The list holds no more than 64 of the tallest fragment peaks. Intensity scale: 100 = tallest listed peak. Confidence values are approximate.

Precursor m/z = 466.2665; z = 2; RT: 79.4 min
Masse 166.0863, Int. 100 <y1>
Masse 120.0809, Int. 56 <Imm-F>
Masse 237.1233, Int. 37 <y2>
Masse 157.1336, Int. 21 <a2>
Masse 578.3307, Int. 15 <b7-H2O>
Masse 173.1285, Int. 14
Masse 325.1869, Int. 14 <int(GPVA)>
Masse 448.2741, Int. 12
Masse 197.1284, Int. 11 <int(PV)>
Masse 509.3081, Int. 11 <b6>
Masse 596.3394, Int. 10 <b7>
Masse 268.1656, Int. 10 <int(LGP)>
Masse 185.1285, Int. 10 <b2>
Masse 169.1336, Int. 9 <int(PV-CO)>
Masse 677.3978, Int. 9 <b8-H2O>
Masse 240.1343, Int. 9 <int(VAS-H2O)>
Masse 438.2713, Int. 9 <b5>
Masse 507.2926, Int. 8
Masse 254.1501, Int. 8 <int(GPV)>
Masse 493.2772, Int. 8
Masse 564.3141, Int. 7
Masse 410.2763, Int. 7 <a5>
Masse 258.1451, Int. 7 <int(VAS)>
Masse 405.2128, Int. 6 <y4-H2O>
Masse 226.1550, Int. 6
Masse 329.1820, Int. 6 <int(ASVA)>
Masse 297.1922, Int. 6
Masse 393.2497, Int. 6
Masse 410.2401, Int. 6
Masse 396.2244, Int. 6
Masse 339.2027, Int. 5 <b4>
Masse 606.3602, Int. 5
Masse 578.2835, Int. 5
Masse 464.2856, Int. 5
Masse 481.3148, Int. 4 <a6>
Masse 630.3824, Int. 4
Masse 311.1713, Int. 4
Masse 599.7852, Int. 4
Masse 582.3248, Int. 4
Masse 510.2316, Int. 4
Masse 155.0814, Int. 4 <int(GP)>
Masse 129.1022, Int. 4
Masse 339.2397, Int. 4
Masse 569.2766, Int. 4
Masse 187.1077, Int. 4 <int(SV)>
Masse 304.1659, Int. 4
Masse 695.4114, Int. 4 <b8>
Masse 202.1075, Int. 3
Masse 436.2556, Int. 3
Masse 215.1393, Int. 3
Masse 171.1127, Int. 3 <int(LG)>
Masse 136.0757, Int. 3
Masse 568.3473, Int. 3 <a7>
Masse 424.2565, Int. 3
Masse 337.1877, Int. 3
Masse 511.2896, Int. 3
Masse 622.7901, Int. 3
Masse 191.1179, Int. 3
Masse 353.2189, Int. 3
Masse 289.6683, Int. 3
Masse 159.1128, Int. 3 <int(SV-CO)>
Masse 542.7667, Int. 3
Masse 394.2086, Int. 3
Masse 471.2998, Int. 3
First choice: ALGPVASVAF (confidence 0.99)
Modifications: none
Elemental formula: C44H70N10O12
Calculated mass: 930.5175 Da
Intensity explained: 70%
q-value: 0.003
Protein's organism: Homo sapiens
Observed mass: 930.518 Da

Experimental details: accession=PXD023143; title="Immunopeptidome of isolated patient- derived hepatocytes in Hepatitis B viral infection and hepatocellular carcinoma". Biological source: Homo sapiens. The sample: extract: HLA-I bound peptides (immunoprecipitation). These are peptides measured without any protease digest. Instrument: Orbitrap Fusion Lumos; fragmentation: HCD.